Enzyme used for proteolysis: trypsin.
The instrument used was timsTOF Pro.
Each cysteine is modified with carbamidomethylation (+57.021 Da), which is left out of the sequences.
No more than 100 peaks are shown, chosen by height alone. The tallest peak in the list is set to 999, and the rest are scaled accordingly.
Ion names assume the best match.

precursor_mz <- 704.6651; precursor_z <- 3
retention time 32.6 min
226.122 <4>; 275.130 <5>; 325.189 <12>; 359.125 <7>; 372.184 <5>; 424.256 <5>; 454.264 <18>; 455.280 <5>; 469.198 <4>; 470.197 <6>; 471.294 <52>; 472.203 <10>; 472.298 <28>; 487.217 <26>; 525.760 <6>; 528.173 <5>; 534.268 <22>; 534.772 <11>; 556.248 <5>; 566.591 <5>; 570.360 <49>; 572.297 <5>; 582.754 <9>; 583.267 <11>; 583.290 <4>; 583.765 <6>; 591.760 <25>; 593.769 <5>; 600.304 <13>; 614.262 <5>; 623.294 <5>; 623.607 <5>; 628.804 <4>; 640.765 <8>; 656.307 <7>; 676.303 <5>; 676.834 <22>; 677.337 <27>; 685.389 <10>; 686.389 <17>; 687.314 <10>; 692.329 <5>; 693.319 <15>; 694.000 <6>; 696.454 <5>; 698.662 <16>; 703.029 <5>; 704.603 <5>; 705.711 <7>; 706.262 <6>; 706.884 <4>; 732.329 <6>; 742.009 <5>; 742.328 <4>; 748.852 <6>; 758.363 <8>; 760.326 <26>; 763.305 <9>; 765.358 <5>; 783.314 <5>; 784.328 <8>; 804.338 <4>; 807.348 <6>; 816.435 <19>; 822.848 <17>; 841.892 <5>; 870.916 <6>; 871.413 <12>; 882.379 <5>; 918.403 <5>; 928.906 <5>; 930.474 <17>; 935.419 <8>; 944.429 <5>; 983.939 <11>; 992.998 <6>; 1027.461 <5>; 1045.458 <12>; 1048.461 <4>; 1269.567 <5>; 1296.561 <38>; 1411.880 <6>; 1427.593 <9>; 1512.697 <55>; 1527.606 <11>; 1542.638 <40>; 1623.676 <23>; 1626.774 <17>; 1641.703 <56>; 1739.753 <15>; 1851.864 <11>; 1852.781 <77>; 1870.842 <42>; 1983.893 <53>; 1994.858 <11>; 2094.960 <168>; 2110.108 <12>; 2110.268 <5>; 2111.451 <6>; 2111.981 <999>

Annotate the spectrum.
226.122	b2-NH3+
325.189	internal-PNI
372.184	b3+
424.256	internal-VPNI
454.264	y4-NH3+
469.198	b4-H2O+
470.197	b4-NH3+
471.294	y4+
472.203	internal-NEDI
472.298	y4+ isotope
487.217	b4+
525.760	y9-NH3++
534.268	y9++
534.772	y9++ isotope
570.360	y5+
582.754	b10-H2O++
583.267	b5-NH3+
591.760	b10++
600.304	b5+
676.834	y12++
677.337	y12++ isotope
685.389	y6+
698.662	p-H2O+++
742.328	b6-H2O+
760.326	b6+
763.305	b13-NH3++
816.435	y7+
870.916	y15++
871.413	y15++ isotope
918.403	b16-NH3++
930.474	y8+
935.419	y16++
944.429	b8+
983.939	y17-NH3++
1027.461	b9-H2O+
1045.458	b9+
1296.561	b11+
1427.593	b12+
1512.697	y13+
1542.638	b13+
1623.676	b14-H2O+
1641.703	b14+
1851.864	y16-H2O+
1852.781	b16+
1983.893	y17+
2111.981	p+

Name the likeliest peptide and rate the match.
- KNEDICPSTHNMDVPNIK: 99%

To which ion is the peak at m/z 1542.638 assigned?
The peak at m/z 1542.638 belongs to b13+, i.e. the first 13 residues (KNEDICPSTHNMD), charge 1+.

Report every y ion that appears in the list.
y4, y5, y6, y7, y8, y9, y12, y13, y15, y16 and y17.